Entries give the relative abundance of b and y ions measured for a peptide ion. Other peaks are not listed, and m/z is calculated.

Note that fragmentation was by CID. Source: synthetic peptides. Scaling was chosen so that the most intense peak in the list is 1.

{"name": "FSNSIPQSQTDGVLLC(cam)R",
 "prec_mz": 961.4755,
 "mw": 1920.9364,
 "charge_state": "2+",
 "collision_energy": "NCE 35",
 "peak_list": [[335.150,0.02,"y2"],[349.151,0.01,"b3"],[436.183,0.02,"b4"],[448.234,0.03,"y3"],[531.274,0.14,"y9 2+"],[549.267,0.07,"b5"],[561.318,0.08,"y4"],[638.819,0.01,"y11 2+"],[646.320,0.01,"b6"],[660.386,0.01,"y5"],[687.346,0.13,"y12 2+"],[717.408,0.06,"y6"],[743.888,0.02,"y13 2+"],[774.378,0.01,"b7"],[787.404,0.01,"y14 2+"],[832.435,0.02,"y7"],[844.425,0.02,"y15 2+"],[861.410,0.01,"b8"],[887.941,0.01,"y16 2+"],[933.482,0.04,"y8"],[989.469,0.01,"b9"],[1061.541,0.02,"y9"],[1090.516,0.01,"b10"],[1148.573,0.05,"y10"],[1205.543,0.03,"b11"],[1262.565,0.01,"b12"],[1276.631,0.01,"y11"],[1361.633,0.04,"b13"],[1373.684,1.00,"y12"],[1474.717,0.02,"b14"],[1486.768,0.01,"y13"],[1573.800,0.01,"y14"],[1587.801,0.02,"b15"],[1747.832,0.01,"b16"]]}

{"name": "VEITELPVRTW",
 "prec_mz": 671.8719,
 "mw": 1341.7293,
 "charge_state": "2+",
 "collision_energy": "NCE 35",
 "peak_list": [[205.097,0.03,"y1"],[229.118,0.08,"b2"],[306.145,0.07,"y2"],[342.202,0.07,"b3"],[386.229,0.01,"y6 2+"],[443.250,0.05,"b4"],[462.246,0.15,"y3"],[501.274,0.01,"y8 2+"],[519.303,0.02,"b9 2+"],[557.816,0.11,"y9 2+"],[561.314,0.04,"y4"],[569.827,0.35,"b10 2+"],[572.293,0.22,"b5"],[622.338,0.03,"y10 2+"],[658.367,1.00,"y5"],[685.377,0.20,"b6"],[771.451,0.32,"y6"],[782.429,0.01,"b7"],[881.498,0.07,"b8"],[900.494,0.11,"y7"],[1001.541,0.15,"y8"],[1037.599,0.12,"b9"],[1114.625,0.09,"y9"],[1138.647,0.06,"b10"],[1243.668,0.01,"y10"]]}

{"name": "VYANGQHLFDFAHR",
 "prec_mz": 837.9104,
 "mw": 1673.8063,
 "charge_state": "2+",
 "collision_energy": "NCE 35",
 "peak_list": [[263.139,0.03,"b2"],[312.178,0.08,"y2"],[334.176,0.01,"b3"],[383.215,0.09,"y3"],[385.683,0.01,"b7 2+"],[442.225,0.01,"b8 2+"],[448.219,0.02,"b4"],[453.235,0.01,"y7 2+"],[505.241,0.02,"b5"],[521.765,0.08,"y8 2+"],[530.283,1.00,"y4"],[573.272,0.01,"b10 2+"],[585.794,0.01,"y9 2+"],[614.305,0.10,"y10 2+"],[633.299,0.04,"b6"],[645.310,0.35,"y5"],[671.326,0.33,"y11 2+"],[682.325,0.01,"b12 2+"],[706.845,0.70,"y12 2+"],[750.855,0.02,"b13 2+"],[770.358,0.19,"b7"],[788.376,0.24,"y13 2+"],[792.379,0.61,"y6"],[883.442,0.35,"b8"],[905.463,0.45,"y7"],[1030.510,0.22,"b9"],[1042.522,0.58,"y8"],[1145.537,0.75,"b10"],[1170.580,0.06,"y9"],[1227.602,0.14,"y10"],[1292.606,0.11,"b11"],[1341.645,0.05,"y11"],[1363.643,0.12,"b12"],[1412.682,0.05,"y12"],[1500.702,0.14,"b13"],[1575.745,0.01,"y13"]]}

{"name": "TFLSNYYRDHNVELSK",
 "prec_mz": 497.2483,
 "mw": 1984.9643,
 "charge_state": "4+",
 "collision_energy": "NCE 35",
 "peak_list": [[147.113,0.01,"y1"],[174.118,0.01,"y3 2+"],[234.145,0.01,"y2"],[249.123,0.05,"b2"],[276.152,0.01,"y7 3+"],[288.174,0.01,"y5 2+"],[314.494,0.01,"y8 3+"],[345.195,0.01,"y6 2+"],[347.229,0.01,"y3"],[362.207,0.01,"b3"],[366.528,0.01,"y9 3+"],[413.725,0.01,"y7 2+"],[420.883,0.01,"y10 3+"],[433.204,0.01,"b10 3+"],[449.239,0.01,"b4"],[471.218,0.01,"b11 3+"],[471.238,0.01,"y8 2+"],[476.271,0.01,"y4"],[513.251,0.01,"y12 3+"],[523.259,0.01,"b8 2+"],[542.262,0.12,"y13 3+"],[547.255,0.01,"b13 3+"],[549.289,0.01,"y9 2+"],[575.340,0.01,"y5"],[579.957,1.00,"y14 3+"],[584.950,0.01,"b14 3+"],[613.960,0.01,"b15 3+"],[628.979,0.07,"y15 3+"],[630.820,0.01,"y10 2+"],[649.302,0.01,"b10 2+"],[689.383,0.01,"y6"],[706.323,0.01,"b11 2+"],[712.352,0.01,"y11 2+"],[726.346,0.01,"b6"],[769.373,0.01,"y12 2+"],[812.889,0.01,"y13 2+"],[820.379,0.01,"b13 2+"],[826.442,0.01,"y7"],[869.431,0.01,"y14 2+"],[876.921,0.01,"b14 2+"],[889.409,0.01,"b7"],[920.437,0.01,"b15 2+"],[941.469,0.01,"y8"],[1160.537,0.01,"b9"]]}

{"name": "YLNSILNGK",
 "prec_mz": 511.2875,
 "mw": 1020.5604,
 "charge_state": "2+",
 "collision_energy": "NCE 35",
 "peak_list": [[147.113,0.01,"y1"],[204.134,0.05,"y2"],[216.134,0.01,"y4 2+"],[277.155,0.32,"b2"],[316.192,0.01,"y6 2+"],[318.177,0.09,"y3"],[373.214,0.03,"y7 2+"],[391.198,0.09,"b3"],[429.756,0.02,"y8 2+"],[431.261,0.26,"y4"],[478.230,0.06,"b4"],[544.345,0.08,"y5"],[591.314,0.08,"b5"],[631.377,0.19,"y6"],[704.398,0.04,"b6"],[745.420,1.00,"y7"],[818.441,0.02,"b7"],[858.504,0.04,"y8"],[875.462,0.01,"b8"]]}

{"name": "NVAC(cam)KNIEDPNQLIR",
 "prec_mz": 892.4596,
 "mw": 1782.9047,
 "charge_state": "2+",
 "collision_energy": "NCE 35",
 "peak_list": [[285.156,0.02,"b3"],[288.203,0.01,"y2"],[401.287,0.01,"y3"],[428.238,0.01,"y7 2+"],[445.186,0.03,"b4"],[465.229,0.01,"b8 2+"],[522.743,0.01,"b9 2+"],[529.346,0.01,"y4"],[549.301,0.01,"y9 2+"],[571.269,0.01,"b10 2+"],[573.281,0.02,"b5"],[606.323,0.01,"y10 2+"],[628.290,0.01,"b11 2+"],[643.389,0.01,"y5"],[670.370,0.04,"y11 2+"],[687.324,0.03,"b6"],[692.320,0.01,"b12 2+"],[740.441,1.00,"y6"],[748.862,0.01,"b13 2+"],[750.385,0.08,"y12 2+"],[785.904,0.17,"y13 2+"],[800.408,0.07,"b7"],[805.404,0.01,"b14 2+"],[835.438,0.02,"y14 2+"],[855.468,0.16,"y7"],[929.451,0.07,"b8"],[984.511,0.16,"y8"],[1044.478,0.53,"b9"],[1097.595,0.11,"y9"],[1211.638,0.23,"y10"],[1255.574,0.01,"b11"],[1339.733,0.06,"y11"],[1383.632,0.01,"b12"],[1496.716,0.01,"b13"],[1499.763,0.03,"y12"],[1570.801,0.02,"y13"],[1609.800,0.04,"b14"]]}

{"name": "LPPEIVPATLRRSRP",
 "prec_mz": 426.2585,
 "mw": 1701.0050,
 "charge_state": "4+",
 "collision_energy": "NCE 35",
 "peak_list": [[172.440,0.01,"y4 3+"],[211.144,0.04,"b2"],[258.156,0.01,"y4 2+"],[262.168,0.01,"y6 3+"],[272.172,0.01,"y2"],[308.197,0.01,"b3"],[319.530,0.01,"y8 3+"],[336.207,0.01,"y5 2+"],[351.881,0.01,"y9 3+"],[359.204,0.01,"y3"],[384.904,0.01,"y10 3+"],[437.239,0.01,"b4"],[443.272,0.01,"y7 2+"],[448.610,0.01,"b12 3+"],[465.612,0.01,"y12 3+"],[478.791,0.01,"y8 2+"],[497.963,1.00,"y13 3+"],[527.317,0.02,"y9 2+"],[530.314,0.11,"y14 3+"],[550.324,0.01,"b5"],[576.852,0.01,"y10 2+"],[594.361,0.01,"b11 2+"],[633.394,0.02,"y11 2+"],[649.392,0.01,"b6"],[697.915,0.01,"y12 2+"],[746.441,0.01,"y13 2+"],[746.445,0.01,"b7"],[793.978,0.01,"b14 2+"],[817.482,0.01,"b8"],[1152.696,0.01,"y10"]]}

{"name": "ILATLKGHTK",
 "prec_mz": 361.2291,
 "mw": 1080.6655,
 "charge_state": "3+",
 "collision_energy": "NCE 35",
 "peak_list": [[147.113,0.01,"y1"],[193.113,0.01,"y3 2+"],[221.624,0.01,"y4 2+"],[227.175,0.12,"b2"],[248.160,0.01,"y2"],[285.672,0.01,"y5 2+"],[298.213,0.01,"b3"],[320.723,0.01,"b6 2+"],[342.214,0.01,"y6 2+"],[349.234,0.02,"b7 2+"],[385.219,0.01,"y3"],[392.737,0.03,"y7 2+"],[399.260,0.01,"b4"],[417.763,0.01,"b8 2+"],[428.256,1.00,"y8 2+"],[442.241,0.01,"y4"],[468.287,0.01,"b9 2+"],[484.798,0.64,"y9 2+"],[512.344,0.01,"b5"],[570.336,0.01,"y5"],[640.439,0.01,"b6"],[683.420,0.01,"y6"],[697.461,0.01,"b7"],[784.468,0.01,"y7"],[834.520,0.01,"b8"],[855.505,0.01,"y8"]]}

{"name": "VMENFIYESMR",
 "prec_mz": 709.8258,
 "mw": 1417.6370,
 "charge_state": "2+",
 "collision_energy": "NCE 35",
 "peak_list": [[231.116,0.07,"b2"],[306.159,0.07,"y2"],[343.152,0.01,"y5 2+"],[360.159,0.07,"b3"],[393.191,0.24,"y3"],[473.229,0.02,"y7 2+"],[474.202,0.09,"b4"],[522.234,0.37,"y4"],[530.250,0.01,"y8 2+"],[594.771,0.11,"y9 2+"],[621.270,0.30,"b5"],[660.292,0.14,"y10 2+"],[685.297,1.00,"y5"],[734.354,0.20,"b6"],[798.381,0.65,"y6"],[897.417,0.09,"b7"],[945.450,0.22,"y7"],[1026.460,0.10,"b8"],[1059.493,0.31,"y8"],[1113.492,0.02,"b9"],[1188.535,0.43,"y9"],[1244.533,0.03,"b10"],[1319.576,0.01,"y10"]]}

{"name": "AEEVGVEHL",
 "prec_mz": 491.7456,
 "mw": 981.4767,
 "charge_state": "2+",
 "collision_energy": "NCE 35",
 "peak_list": [[201.087,0.53,"b2"],[249.140,0.01,"y4 2+"],[269.161,0.08,"y2"],[277.650,0.01,"y5 2+"],[327.184,0.01,"y6 2+"],[330.130,0.36,"b3"],[391.706,0.13,"y7 2+"],[398.203,0.24,"y3"],[426.198,0.25,"b8 2+"],[429.198,0.43,"b4"],[456.227,0.05,"y8 2+"],[486.219,0.01,"b5"],[497.272,0.05,"y4"],[554.293,1.00,"y5"],[585.288,0.15,"b6"],[653.362,0.45,"y6"],[714.330,0.03,"b7"],[782.404,0.82,"y7"],[851.389,0.05,"b8"],[911.447,0.01,"y8"]]}

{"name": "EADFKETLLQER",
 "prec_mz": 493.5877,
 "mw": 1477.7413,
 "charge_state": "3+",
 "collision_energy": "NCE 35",
 "peak_list": [[175.119,0.03,"y1"],[201.087,0.03,"b2"],[273.156,0.42,"y4 2+"],[296.142,0.01,"b5 2+"],[304.162,0.18,"y2"],[316.114,0.03,"b3"],[329.698,0.16,"y5 2+"],[380.222,0.15,"y6 2+"],[411.187,0.03,"b7 2+"],[432.220,1.00,"y3"],[444.743,0.20,"y7 2+"],[467.729,0.12,"b8 2+"],[508.790,0.16,"y8 2+"],[524.271,0.02,"b9 2+"],[545.304,0.90,"y4"],[582.325,0.06,"y9 2+"],[588.301,0.03,"b10 2+"],[591.277,0.03,"b5"],[639.838,0.17,"y10 2+"],[652.822,0.04,"b11 2+"],[675.357,0.03,"y11 2+"],[759.436,0.23,"y6"],[821.368,0.01,"b7"],[888.479,0.02,"y7"],[934.452,0.02,"b8"],[1047.536,0.01,"b9"]]}

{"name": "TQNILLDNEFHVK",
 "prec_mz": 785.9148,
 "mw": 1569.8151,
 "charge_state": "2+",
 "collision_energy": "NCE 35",
 "peak_list": [[230.114,0.05,"b2"],[246.181,0.02,"y2"],[344.156,0.12,"b3"],[383.240,0.07,"y3"],[387.201,0.01,"y6 2+"],[457.241,0.18,"b4"],[501.256,0.01,"y8 2+"],[530.309,0.11,"y4"],[557.798,0.02,"y9 2+"],[570.325,0.12,"b5"],[614.340,0.01,"y10 2+"],[659.351,0.05,"y5"],[663.328,0.03,"b11 2+"],[671.362,0.27,"y11 2+"],[683.409,0.10,"b6"],[712.862,0.02,"b12 2+"],[735.391,0.02,"y12 2+"],[773.394,0.26,"y6"],[798.436,0.05,"b7"],[888.421,0.64,"y7"],[912.479,0.01,"b8"],[1001.505,0.80,"y8"],[1041.521,0.05,"b9"],[1114.589,1.00,"y9"],[1188.589,0.04,"b10"],[1227.673,0.16,"y10"],[1325.648,0.12,"b11"],[1341.716,0.26,"y11"],[1424.717,0.12,"b12"]]}

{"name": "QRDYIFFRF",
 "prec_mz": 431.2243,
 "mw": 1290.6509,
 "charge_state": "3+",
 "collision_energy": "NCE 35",
 "peak_list": [[166.086,0.03,"y1"],[235.132,0.02,"y3 2+"],[282.132,0.04,"b4 2+"],[285.167,0.01,"b2"],[308.666,0.57,"y4 2+"],[322.187,0.04,"y2"],[338.674,0.47,"b5 2+"],[365.208,0.04,"y5 2+"],[400.194,0.02,"b3"],[412.208,0.23,"b6 2+"],[446.739,0.01,"y6 2+"],[469.256,0.43,"y3"],[485.743,0.01,"b7 2+"],[504.253,0.01,"y7 2+"],[563.257,0.46,"b4"],[582.303,0.01,"y8 2+"],[616.324,1.00,"y4"],[676.341,0.32,"b5"],[729.408,0.01,"y5"],[823.410,0.01,"b6"],[892.472,0.01,"y6"]]}